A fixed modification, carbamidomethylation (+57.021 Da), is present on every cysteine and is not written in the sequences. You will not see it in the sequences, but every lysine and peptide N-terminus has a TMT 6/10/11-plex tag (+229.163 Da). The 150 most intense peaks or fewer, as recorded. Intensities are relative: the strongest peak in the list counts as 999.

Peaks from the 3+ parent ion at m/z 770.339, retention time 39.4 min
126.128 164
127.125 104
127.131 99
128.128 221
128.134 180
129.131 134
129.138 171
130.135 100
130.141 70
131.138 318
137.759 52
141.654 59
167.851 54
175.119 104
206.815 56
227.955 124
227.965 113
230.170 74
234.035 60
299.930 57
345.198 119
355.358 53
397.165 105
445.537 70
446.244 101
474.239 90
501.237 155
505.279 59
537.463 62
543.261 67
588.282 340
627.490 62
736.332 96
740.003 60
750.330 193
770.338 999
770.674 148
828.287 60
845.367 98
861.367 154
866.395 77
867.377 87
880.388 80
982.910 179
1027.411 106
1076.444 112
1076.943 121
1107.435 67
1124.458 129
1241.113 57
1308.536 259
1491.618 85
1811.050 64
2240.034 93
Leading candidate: DENPCRPSPCGPYSQCR 0.99
Mods: only the fixed ones | Chemical formula: C90[13C]4H146N29[15N]O32S3 | Calculated monoisotopic mass: 2307.9986 Da | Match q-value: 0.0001 | Protein: Dumpy, isoform Q (dpy, M9PB30) | Residues: 10979-10995 | Species: Drosophila melanogaster | Order not shown by the fragments: P4-C5, P7-S8, P12-Y13, S14-C16
Assigned peaks: tag reporter at 126.128; tag reporter at 127.125; tag reporter at 127.131; tag reporter at 128.128; tag reporter at 128.134; tag reporter at 129.131; tag reporter at 129.138; tag reporter at 130.135; tag reporter at 130.141; tag reporter at 131.138; y(1) at 175.119; cleaved tag at 230.170; b(1) at 345.198; y(6)-NH3 2+ at 397.165; a(2) at 446.244; b(2) at 474.239; b(6) 2+ at 501.237; b(3) at 588.282; b(11) 2+ at 750.330; parent 3+ at 770.338; parent 3+ isotope at 770.674; b(5) at 845.367; y(14) 2+ at 861.367; y(7) at 867.377; b(13) 2+ at 880.388; y(16) 2+ at 982.910; y(8) at 1027.411; y(9)-NH3 at 1107.435; y(9) at 1124.458; y(11) at 1308.536

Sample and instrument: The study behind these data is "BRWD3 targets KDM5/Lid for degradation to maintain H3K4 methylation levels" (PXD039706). Biological source: Drosophila melanogaster. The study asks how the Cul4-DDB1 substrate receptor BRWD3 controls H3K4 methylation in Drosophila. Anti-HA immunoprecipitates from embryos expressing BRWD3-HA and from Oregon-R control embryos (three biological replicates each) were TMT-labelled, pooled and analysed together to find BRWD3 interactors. Experimental condition: material: embryos; time: 18-24 h after egg laying; extract: anti-HA immunoprecipitation; mixed conditions: BRWD3-HA IP and Oregon-R control IP, 3 replicates each. The peptides result from digestion with trypsin. Fragment spectra were generated by HCD and measured on Orbitrap Fusion.